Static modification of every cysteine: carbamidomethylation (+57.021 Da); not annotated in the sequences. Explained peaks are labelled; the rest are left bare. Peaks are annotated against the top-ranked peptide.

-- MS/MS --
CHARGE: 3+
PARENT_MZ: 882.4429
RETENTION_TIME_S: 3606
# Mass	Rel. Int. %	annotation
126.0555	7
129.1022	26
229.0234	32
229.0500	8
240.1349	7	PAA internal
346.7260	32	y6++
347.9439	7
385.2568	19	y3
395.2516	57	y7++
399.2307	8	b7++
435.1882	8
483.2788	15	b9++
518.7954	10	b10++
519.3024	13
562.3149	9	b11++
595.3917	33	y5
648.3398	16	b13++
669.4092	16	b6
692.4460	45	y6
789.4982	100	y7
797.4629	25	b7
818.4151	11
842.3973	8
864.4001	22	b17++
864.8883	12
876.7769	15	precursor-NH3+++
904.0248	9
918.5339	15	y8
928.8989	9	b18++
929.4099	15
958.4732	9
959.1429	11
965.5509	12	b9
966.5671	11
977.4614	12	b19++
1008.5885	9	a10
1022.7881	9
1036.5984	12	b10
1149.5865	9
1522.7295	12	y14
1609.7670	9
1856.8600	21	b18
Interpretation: KIVRGDQPAASGDSDDDEPPPLPRL
Est. probability: 90%
Mods: none; Chemical formula: C112H181N33O41; Calculated mass: 2644.3093 Da; Intensity explained: 71%; Bonds covered: 11 of 24; Protein: Membrane-associated progesterone receptor component 1 (PGRMC1, O00264); Protein positions: 44-68; Organism: Homo sapiens; Order taken from the database: K1-D6, P8-A9, G12-D13, S14-D17, P21-L22, P23-L25

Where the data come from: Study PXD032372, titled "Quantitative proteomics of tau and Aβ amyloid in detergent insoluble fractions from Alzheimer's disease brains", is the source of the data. The biological source of the sample is Homo sapiens. Sample details: material: frontal cortex; clinical group: Alzheimer's disease. Digestion protease: Lys-N. MS/MS on Orbitrap Eclipse, fragmentation by HCD.